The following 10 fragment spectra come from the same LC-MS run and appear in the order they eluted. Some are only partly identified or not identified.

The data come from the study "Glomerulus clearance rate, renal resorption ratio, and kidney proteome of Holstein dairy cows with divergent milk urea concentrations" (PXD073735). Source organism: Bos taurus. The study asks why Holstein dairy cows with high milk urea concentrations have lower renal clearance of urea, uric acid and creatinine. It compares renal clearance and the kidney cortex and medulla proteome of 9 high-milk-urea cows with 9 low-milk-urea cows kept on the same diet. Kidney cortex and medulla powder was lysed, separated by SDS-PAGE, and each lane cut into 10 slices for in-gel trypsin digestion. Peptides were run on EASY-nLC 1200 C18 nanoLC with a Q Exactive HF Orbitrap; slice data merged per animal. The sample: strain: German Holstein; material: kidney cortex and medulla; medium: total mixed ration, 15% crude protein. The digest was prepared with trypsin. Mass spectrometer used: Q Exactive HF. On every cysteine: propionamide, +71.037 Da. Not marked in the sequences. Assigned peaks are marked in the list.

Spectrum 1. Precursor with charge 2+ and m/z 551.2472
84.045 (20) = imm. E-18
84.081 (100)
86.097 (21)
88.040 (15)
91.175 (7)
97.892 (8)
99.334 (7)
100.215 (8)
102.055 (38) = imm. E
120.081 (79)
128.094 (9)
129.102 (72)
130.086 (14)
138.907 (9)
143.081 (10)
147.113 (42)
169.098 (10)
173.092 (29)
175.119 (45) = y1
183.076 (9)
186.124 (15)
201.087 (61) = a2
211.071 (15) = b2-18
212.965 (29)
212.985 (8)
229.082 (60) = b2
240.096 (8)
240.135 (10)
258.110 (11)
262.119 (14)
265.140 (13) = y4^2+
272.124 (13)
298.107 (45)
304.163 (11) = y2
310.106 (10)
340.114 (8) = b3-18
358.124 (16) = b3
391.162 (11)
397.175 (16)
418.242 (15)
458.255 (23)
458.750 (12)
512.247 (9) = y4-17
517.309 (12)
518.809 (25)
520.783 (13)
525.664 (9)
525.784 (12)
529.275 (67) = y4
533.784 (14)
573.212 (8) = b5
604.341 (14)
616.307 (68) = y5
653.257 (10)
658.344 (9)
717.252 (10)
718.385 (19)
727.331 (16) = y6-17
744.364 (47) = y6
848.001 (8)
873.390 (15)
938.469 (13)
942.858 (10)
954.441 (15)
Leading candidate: (+27.99)-EAEQSPQER - 0.70

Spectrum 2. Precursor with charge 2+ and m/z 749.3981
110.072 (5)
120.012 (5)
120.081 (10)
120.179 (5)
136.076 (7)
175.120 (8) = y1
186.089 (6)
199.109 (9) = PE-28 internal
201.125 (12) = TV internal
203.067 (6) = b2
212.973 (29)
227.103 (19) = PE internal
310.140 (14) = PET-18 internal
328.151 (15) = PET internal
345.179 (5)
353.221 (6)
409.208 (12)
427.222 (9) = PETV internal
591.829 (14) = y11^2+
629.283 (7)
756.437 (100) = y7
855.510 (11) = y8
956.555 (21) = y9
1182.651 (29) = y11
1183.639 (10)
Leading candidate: SDIPETVPLSAVNR - 0.90
Modifications: none
Mass error: -1.2 ppm
Residues the ladder does not order: S1-D2, P4-E5, P8-N13

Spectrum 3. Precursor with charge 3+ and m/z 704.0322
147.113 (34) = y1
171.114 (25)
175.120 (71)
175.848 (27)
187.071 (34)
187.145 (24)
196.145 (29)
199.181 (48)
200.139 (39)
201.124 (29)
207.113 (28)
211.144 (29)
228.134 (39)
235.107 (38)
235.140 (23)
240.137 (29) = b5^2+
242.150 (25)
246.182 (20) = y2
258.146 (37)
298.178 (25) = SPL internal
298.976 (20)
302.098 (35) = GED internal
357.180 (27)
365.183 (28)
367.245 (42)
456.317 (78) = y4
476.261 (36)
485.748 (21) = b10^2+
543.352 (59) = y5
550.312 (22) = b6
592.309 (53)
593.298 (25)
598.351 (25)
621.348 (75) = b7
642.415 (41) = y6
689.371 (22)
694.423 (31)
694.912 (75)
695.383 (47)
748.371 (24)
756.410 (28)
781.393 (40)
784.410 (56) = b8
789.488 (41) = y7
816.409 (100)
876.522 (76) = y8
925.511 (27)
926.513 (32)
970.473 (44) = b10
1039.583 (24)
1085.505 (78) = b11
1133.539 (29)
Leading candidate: RPGAPAAYGEDFSFVSPLVK selected as M+2 - 0.99
Modifications: none
Residues the ladder does not order: R1-P5, G9-E10, P17-L18

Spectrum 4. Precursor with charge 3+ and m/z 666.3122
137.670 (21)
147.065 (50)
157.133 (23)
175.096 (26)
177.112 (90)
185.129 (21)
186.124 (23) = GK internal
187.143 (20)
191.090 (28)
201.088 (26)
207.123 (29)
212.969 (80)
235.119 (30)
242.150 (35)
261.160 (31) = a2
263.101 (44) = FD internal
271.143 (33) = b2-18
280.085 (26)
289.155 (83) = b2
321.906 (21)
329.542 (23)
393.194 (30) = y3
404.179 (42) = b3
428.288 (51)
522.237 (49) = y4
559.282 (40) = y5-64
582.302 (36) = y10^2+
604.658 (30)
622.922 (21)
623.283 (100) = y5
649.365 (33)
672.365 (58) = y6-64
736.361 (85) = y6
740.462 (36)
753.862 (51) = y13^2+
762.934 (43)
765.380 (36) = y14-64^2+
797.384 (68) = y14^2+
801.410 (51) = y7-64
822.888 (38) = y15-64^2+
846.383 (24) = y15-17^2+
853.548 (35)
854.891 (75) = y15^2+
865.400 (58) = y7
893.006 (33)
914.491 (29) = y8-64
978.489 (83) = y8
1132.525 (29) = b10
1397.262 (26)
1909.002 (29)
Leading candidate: (+27.99)-LFDSNNDGKLELTEM(+15.99)AR - 0.70

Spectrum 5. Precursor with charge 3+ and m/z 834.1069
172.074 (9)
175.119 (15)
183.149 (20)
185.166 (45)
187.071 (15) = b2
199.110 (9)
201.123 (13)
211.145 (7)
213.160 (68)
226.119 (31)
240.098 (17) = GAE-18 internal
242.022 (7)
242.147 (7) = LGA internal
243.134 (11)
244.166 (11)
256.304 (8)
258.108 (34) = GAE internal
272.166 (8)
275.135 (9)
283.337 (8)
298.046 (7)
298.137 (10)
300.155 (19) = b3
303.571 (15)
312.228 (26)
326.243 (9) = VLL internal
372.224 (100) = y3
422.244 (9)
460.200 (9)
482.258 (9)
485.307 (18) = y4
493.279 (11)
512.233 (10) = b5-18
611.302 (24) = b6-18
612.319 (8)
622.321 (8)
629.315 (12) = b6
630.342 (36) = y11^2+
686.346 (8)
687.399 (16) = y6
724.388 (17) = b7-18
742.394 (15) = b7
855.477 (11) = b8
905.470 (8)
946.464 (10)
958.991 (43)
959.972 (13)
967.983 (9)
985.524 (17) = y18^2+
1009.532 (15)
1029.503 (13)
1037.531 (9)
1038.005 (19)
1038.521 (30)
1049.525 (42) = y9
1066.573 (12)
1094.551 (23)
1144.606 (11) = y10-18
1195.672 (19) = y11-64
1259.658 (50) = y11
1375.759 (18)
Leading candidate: GELETVLLGAEQPISQM(+15.99)TTLPQK selected as M+1 - 0.99
Modifications: oxidation on M17
Residues the ladder does not order: G1-E2, E4-T5, G9-Q12, P13-I14, S15-M17, P21-K23

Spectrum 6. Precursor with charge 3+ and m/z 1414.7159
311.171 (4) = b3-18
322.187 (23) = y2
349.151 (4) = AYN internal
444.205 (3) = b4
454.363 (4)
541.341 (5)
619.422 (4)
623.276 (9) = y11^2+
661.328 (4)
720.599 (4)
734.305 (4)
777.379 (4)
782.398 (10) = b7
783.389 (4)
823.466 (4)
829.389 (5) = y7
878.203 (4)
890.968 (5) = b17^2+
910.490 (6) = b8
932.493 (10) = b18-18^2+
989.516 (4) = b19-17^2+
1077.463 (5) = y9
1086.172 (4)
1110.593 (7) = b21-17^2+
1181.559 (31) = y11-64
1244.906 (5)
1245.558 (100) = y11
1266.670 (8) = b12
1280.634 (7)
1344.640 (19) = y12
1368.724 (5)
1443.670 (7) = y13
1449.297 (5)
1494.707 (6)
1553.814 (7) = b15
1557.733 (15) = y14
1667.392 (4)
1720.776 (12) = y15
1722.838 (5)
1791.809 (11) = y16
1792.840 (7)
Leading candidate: LQSDPQLKEGAVTSVNLTILEGGVAYNVVPATM(+15.99)SASFDFR selected as M+1 - 0.85; else LQSDPQLKEGAVTSVN(+0.98)LTILEGGVAYNVVPATM(+15.99)SASFDFR - 0.05
The extra dalton could be deamidation or an isotope peak.
Modifications: oxidation on M33
Residues the ladder does not order: L1-D4, P5-L7, E9-V12, T13-V15, N16-L17, T18-V24, P30-A31, T32-M33, S34-D38, F39-R40

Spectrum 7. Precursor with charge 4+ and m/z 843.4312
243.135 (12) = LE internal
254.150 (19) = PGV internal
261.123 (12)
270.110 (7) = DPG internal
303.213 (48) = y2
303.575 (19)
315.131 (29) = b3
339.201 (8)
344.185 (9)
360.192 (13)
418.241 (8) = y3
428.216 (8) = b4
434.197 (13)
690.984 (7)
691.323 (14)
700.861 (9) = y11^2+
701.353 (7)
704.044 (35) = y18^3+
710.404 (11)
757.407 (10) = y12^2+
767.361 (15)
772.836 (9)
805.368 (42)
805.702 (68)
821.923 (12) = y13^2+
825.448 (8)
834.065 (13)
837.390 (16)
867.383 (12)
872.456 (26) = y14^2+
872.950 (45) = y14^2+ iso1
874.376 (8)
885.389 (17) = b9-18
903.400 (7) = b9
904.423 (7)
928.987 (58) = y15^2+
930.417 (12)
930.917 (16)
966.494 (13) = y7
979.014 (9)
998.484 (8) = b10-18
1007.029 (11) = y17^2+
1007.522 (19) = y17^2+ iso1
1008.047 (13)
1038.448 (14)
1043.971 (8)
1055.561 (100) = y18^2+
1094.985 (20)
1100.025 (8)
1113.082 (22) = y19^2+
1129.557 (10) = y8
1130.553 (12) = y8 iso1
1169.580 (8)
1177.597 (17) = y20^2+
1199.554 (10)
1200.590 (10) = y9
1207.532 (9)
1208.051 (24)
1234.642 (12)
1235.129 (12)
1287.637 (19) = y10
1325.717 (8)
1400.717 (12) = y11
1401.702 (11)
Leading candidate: AQDLGDTTTLEDPGVITEILSAYQEYKDKR selected as M+1 - 0.90
Modifications: none
Residues the ladder does not order: A1-D3, G5-T9, G14-V15, Q24-K27, K29-R30

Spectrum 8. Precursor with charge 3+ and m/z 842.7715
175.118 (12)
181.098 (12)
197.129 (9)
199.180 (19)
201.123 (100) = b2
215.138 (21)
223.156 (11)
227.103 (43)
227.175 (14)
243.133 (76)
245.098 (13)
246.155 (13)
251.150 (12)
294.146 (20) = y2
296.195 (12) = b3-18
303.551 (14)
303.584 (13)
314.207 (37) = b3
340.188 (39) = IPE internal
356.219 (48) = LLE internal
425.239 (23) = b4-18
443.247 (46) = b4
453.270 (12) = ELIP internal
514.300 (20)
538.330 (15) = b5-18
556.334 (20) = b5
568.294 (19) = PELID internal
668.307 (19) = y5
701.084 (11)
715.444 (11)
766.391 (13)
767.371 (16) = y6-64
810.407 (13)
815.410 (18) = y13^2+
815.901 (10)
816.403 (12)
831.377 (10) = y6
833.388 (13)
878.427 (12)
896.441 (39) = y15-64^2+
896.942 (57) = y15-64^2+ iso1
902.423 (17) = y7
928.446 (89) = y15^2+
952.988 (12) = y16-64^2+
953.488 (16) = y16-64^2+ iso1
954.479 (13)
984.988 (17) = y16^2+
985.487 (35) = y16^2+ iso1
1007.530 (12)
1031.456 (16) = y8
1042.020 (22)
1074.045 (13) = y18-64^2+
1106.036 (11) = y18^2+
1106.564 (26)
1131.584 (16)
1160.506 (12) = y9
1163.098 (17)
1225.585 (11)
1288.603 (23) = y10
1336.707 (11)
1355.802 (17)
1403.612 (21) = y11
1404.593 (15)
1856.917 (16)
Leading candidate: SLLELIPELIDKEEAYSCLM(+15.99)K selected as M+2 - 0.99
Modifications: oxidation on M20
Residues the ladder does not order: S1-L2, P7-E8, S17-L19, M20-K21

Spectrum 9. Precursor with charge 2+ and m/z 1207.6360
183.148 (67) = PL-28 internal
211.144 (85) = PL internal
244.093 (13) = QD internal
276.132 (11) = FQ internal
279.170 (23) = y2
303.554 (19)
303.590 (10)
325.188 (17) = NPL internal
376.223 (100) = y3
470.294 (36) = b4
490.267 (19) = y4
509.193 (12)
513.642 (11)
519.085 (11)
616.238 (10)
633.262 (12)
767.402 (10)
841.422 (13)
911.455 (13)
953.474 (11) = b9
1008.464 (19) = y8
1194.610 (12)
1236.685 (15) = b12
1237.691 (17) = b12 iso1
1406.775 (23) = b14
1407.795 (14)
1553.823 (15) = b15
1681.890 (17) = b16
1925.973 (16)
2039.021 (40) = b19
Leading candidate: LVKEPSPDSGLLGLFQDQNPLF - 0.90
Modifications: none
Mass error: +1.9 ppm
Residues the ladder does not order: L1-E4, P5-S9, G10-L12, G13-L14, D17-Q18, L21-F22

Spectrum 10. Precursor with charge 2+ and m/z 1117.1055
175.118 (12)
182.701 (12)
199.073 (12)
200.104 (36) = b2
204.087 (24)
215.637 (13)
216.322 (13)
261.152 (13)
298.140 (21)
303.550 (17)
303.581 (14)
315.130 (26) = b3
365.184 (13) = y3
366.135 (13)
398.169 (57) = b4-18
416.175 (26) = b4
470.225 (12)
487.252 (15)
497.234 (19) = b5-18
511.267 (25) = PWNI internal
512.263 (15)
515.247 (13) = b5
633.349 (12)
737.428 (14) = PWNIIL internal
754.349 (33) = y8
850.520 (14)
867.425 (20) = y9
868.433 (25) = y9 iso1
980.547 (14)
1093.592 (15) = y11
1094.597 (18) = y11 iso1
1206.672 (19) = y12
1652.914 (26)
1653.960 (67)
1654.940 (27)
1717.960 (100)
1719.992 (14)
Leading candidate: AQDTVPWNIILLLGGGFAM(+15.99)AK selected as M+2 - 0.90
Modifications: oxidation on M19
Residues the ladder does not order: A1-Q2, P6-I9, G14-A18, M19-K21